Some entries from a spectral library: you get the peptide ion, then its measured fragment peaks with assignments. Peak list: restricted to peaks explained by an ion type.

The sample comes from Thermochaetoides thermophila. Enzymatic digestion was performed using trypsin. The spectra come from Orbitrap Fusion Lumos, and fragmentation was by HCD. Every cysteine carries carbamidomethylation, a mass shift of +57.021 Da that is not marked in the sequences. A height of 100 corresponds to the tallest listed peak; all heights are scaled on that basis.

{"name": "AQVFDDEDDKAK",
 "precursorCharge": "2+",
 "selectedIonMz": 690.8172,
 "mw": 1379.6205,
 "peaks": [[183.076,29,"b2-NH3"],[200.103,100,"b2"],[299.171,27,"b3"],[461.272,8,"y4"],[576.302,8,"y5"],[646.786,12,"y11-NH3++"],[705.341,11,"y6"],[820.369,15,"y7"],[935.395,42,"y8"],[1082.462,81,"y9"],[1181.528,55,"y10"]]}
Probability: 99%